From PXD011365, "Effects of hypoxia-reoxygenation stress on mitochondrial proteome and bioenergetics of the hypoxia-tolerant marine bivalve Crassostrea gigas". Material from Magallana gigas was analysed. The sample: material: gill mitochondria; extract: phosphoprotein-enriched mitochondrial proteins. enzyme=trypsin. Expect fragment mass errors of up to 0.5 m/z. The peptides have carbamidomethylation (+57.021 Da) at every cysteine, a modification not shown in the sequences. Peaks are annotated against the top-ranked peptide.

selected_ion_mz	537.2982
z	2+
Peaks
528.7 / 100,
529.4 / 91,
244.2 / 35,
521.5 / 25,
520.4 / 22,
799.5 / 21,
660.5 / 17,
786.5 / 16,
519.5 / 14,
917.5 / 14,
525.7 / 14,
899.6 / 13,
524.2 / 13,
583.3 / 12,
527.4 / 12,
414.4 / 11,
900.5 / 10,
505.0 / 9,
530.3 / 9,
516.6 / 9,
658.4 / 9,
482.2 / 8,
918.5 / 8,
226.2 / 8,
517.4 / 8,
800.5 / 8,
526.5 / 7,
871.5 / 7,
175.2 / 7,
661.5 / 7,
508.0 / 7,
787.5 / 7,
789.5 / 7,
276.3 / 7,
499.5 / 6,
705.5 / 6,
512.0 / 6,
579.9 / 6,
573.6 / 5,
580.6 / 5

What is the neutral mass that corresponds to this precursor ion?
From (m/z − 1.00728) × 2 we get 1072.582 Da.

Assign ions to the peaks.
175.2: y1 +R
660.5: y5
789.5: y6 +E
917.5: y7 +Q
414.4: b3 +RQE
527.4: b4 +I
658.4: b5 +M
786.5: b6 +Q
899.6: b7 +I
499.5: a4
871.5: a7
528.7: p-18^2+
661.5: y5 13C
787.5: b6 13C
918.5: y7 13C

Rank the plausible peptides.
RQEIMQIR - 0.99

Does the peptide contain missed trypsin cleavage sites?
Missed after R1; count 1.